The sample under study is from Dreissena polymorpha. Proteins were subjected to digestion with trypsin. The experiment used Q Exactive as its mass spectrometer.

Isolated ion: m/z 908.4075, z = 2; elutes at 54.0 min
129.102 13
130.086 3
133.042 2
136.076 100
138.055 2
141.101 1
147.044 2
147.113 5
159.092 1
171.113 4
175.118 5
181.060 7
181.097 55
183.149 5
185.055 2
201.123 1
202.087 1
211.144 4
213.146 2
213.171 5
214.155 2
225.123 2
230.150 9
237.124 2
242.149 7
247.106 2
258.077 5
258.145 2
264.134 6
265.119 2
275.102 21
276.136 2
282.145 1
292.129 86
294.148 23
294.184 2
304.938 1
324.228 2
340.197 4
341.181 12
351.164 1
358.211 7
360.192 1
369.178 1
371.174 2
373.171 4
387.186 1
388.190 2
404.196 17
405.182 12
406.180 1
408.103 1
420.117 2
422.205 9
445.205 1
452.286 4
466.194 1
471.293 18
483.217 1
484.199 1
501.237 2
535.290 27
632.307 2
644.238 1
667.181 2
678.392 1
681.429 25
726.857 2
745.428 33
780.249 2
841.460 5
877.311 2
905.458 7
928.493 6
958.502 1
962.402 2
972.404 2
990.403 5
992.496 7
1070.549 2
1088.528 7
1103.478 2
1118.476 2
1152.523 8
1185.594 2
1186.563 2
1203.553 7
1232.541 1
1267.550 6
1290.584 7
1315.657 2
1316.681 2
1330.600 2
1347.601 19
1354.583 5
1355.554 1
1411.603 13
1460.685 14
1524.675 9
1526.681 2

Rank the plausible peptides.
YQLGSDC(+57.02)SC(+57.02)PILQM(+15.99)K
Confidence in the match: 0.99

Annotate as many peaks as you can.
129.102 y1-H2O; 130.086 y1-NH3; 133.042 Imm-C(cam); 136.076 Imm-Y; 147.113 y1; 171.113 internal LG; 183.149 internal PI-CO; 211.144 internal PI; 214.155 internal QL-CO; 230.150 y2-CH4SO; 242.149 internal QL; 258.145 internal LGS; 264.134 a2; 275.102 b2-NH3; 276.136 y2-H2O; 292.129 b2; 294.148 y2; 324.228 internal PIL; 358.211 y3-CH4SO; 371.174 internal C(+57.02)PI; 373.171 internal LGSD; 388.190 b3-NH3; 404.196 y3-H2O; 405.182 y3-NH3; 408.103 internal C(+57.02)SC(+57.02); 420.117 internal GSDC(+57.02); 422.205 y3; 445.205 b4-NH3; 452.286 internal PILQ; 471.293 y4-CH4SO; 535.290 y4; 681.429 y6-CH4SO; 745.428 y6; 841.460 y7-CH4SO; 905.458 y7; 928.493 y8-CH4SO; 992.496 y8; 1088.528 y9-CH4SO; 1152.523 y9; 1203.553 y10-CH4SO; 1267.550 y10; 1290.584 y11-CH4SO; 1347.601 y12-CH4SO; 1354.583 y11; 1411.603 y12; 1460.685 y13-CH4SO; 1524.675 y13